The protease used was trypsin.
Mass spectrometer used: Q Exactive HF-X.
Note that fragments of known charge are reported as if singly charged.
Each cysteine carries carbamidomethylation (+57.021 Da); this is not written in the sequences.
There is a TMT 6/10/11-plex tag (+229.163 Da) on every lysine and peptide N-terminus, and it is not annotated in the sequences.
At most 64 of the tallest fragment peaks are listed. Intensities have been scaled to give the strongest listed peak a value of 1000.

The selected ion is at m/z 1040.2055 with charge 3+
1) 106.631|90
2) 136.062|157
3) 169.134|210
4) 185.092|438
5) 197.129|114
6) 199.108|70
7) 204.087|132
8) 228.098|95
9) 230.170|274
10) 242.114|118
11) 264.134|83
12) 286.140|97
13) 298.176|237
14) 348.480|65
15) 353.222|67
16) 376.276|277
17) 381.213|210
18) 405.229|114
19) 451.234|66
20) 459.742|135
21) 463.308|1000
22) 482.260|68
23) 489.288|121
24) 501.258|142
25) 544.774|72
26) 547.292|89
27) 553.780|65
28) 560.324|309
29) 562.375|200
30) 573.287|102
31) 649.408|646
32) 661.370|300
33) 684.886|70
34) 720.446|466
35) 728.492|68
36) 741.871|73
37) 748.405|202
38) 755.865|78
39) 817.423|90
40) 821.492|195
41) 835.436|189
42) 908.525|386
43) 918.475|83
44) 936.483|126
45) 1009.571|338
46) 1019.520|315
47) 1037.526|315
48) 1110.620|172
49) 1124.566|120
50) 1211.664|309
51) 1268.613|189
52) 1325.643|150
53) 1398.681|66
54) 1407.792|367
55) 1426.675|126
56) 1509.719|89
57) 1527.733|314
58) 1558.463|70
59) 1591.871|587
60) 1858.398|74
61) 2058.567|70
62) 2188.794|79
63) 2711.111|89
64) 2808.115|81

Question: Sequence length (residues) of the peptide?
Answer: 29 residues in total.

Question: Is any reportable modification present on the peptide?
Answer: No modification to report.

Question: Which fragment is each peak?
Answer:
463.308,y2
649.408,y4
1591.871,y14
720.446,y5
185.092,int. PS
908.525,y7
1407.792,y12
1009.571,y8
1019.520,b9-H2O
1037.526,b9
1527.733,b15
560.324,b4
1211.664,y10
661.370,b5
376.276,y1
230.170,tag ion
298.176,int. PVT
381.213,int. PSPV
169.134,int. PV-CO
748.405,b6
562.375,y3
821.492,y6
1268.613,b12
835.436,b7
1110.620,y9
1325.643,b13
1426.675,b14
936.483,b8
489.288,b3
1124.566,b10
197.129,int. PV
286.140,int. TPS
817.423,b7-H2O
1509.719,b15-H2O
918.475,b8-H2O
199.108,int. TP
482.260,int. PSPVT

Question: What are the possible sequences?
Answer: TSAATSSTTSGSGTTPSPVTTTSTASVSK (confidence 0.99)

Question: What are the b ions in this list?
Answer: b3, b4, b5, b6, b7, b8, b9, b10, b12, b13, b14 and b15.

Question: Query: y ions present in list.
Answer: y1, y2, y3, y4, y5, y6, y7, y8, y9, y10, y12 and y14.

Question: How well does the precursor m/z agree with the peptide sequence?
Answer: theoretical_mz=1040.2050; error=+0.5 ppm.